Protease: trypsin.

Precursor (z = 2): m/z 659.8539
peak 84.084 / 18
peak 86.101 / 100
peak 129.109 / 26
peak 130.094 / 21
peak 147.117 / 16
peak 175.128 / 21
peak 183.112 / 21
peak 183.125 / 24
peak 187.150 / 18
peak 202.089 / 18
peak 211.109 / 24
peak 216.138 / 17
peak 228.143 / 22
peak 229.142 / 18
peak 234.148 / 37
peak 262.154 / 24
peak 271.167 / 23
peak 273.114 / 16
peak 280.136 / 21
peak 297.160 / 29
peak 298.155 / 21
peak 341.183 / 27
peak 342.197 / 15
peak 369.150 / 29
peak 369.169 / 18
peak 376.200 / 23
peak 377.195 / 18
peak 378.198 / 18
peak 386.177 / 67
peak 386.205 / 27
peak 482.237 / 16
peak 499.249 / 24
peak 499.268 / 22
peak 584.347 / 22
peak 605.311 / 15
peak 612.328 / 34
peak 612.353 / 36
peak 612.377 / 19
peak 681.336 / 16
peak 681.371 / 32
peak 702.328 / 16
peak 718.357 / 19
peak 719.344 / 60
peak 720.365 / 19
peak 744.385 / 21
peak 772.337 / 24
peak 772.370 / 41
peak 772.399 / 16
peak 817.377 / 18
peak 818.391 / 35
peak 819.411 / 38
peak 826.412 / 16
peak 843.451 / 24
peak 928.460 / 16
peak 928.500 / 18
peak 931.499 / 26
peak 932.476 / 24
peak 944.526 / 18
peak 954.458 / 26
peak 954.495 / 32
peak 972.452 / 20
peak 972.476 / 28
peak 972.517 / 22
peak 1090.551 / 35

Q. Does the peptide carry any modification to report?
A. Yes. Modification(s): carbamidomethylation on C6.

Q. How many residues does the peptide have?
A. The peptide has 11 residues.

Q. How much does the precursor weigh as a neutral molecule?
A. First m/z − 1.00728, then × 2: 1317.693 Da.

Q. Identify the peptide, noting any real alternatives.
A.
1. RNDILC(cam)VTISK | 99%

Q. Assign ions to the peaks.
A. immonium K-NH3 (84.084), a1 (129.109), y1 (147.117), y2-H2O (216.138), y2 (234.148), b5-NH3++ (298.155), b3-NH3 (369.150), b3 (386.177), b4-NH3 (482.237), b4 (499.268), b5 (612.353), a6 (744.385), b6 (772.370), b8-H2O (954.495), b8 (972.476)

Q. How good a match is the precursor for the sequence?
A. By calculation the m/z is 659.8610, which means an error of -10.8 ppm.